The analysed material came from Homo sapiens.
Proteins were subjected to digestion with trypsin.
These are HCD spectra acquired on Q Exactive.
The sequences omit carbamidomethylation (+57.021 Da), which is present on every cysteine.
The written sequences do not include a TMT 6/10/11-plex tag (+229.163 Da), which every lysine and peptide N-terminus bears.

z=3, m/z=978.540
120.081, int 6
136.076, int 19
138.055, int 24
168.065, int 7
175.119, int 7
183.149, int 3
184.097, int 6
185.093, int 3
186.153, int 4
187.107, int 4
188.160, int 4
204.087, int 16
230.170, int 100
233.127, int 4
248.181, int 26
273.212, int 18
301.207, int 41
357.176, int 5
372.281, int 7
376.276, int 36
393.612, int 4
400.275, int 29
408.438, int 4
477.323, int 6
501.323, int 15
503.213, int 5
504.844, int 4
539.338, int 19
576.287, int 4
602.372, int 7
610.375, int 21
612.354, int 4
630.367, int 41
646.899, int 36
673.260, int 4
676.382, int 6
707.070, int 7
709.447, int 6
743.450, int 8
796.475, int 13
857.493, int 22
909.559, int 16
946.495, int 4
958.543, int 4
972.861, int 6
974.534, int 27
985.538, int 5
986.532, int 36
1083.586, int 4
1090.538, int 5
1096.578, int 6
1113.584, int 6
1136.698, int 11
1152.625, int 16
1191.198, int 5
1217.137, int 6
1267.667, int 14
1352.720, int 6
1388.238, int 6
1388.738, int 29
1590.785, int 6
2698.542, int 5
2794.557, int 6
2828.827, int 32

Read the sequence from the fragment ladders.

Precursor m/z 978.540 at 3+ works out to 2932.598 Da neutral mass.

We read the y series from the C-terminus, starting from water plus a proton (19.018):
y1 376.276: +357.258 = K(+229.16)
y2 539.338: +163.062 = Y
y3 610.375: +71.037 = A
y4 709.447: +99.072 = V
y5 796.475: +87.028 = S
y6 909.559: +113.084 = L/I
y8 1136.698: +227.139 = a gap that may be A + R, or L/I + N, or Q + V (this step gives no order)
From the final y ion to the full peptide (MH+): 1796.91 = a gap (residues unknown)

b series | from N-terminus | start H+ (1.007):
b1 301.207: +300.200 = A with the terminal +229.16
b2 400.275: +99.068 = V
b3 501.323: +101.048 = T
b4 630.367: +129.044 = E
b5 743.450: +113.083 = L/I
b6 857.493: +114.043 = N
b7 986.532: +129.039 = E
b8 1083.586: +97.054 = P

Across the two ladders, b 1083.586 to the complement of y 1136.698: 714.33 = a gap (residues unknown)

The steps fix AVTELNEP[714.33][227.139]LSVAYK, where a mass stands for residues that they leave open. L stands for leucine or isoleucine, which have the same mass.

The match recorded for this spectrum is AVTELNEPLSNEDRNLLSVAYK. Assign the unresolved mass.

- LSNEDR: calculated 714.330, observed 714.33
- NL: calculated 227.127, observed 227.139
The peptide's calculated mass is 2932.591 Da.

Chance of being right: 99%
Fragment annotation:
m/z 376.276: y1
m/z 539.338: y2
m/z 610.375: y3
m/z 709.447: y4
m/z 796.475: y5
m/z 909.559: y6
m/z 1136.698: y8
m/z 646.899: y9^2
m/z 974.534: y15^2
m/z 1152.625: y18^2
m/z 1217.137: y19^2
m/z 1267.667: y20^2
m/z 301.207: b1
m/z 400.275: b2
m/z 501.323: b3
m/z 630.367: b4
m/z 743.450: b5
m/z 857.493: b6
m/z 986.532: b7
m/z 1083.586: b8
m/z 612.354: b4-H2O
m/z 273.212: a1
m/z 372.281: a2
m/z 602.372: a4
m/z 958.543: a7
m/z 972.861: prec-NH3^3
m/z 187.107: internal SV
m/z 357.176: internal ELN
m/z 136.076: Imm-Y
m/z 230.170: intact tag